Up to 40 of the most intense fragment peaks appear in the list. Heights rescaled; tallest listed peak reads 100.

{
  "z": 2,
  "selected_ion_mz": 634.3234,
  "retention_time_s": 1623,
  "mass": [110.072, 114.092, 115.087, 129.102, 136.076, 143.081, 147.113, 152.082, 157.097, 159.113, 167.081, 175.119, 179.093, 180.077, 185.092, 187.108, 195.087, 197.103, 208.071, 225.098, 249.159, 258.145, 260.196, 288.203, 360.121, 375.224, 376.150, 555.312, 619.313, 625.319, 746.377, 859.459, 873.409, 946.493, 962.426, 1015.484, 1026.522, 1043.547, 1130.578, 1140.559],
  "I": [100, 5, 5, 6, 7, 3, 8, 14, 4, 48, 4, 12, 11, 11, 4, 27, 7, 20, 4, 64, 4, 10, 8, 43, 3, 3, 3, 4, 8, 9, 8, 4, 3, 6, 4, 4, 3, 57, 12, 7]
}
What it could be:
1) HSPSLTNQDLR: near certain
Theoretical neutral mass: 1266.6317 Da; Intensity explained: 62%; Bonds covered: 7 of 10; Source protein: Putative OxPP cycle protein OpcA (opcA, Q54709); Protein's organism: Synechococcus elongatus; Precursor neutral mass: 1266.632 Da
Annotated peaks: {"y1": 175.119, "y2": 288.203, "y6": 746.377, "y7": 859.459, "y8": 946.493, "y9": 1043.547, "y10": 1130.578, "b2": 225.098, "y9-NH3": 1026.522, "b9-H2O": 962.426, "a2": 197.103, "prec-H2O^2+": 625.319, "int(SP-CO)": 157.097, "int(SP-H2O)": 167.081, "int(SP)": 185.092, "Imm-H": 110.072}

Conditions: The analysed material came from Synechococcus elongatus PCC 7942 = FACHB-805. Conditions of this sample: strain: PCC 7942; material: isolated thylakoid membranes; genotype: wild type; medium: BG11; treatment: growth light (40 µmol photons m-2 s-1); time: 14 days. The proteins had been digested by trypsin. Which instrument? Q Exactive.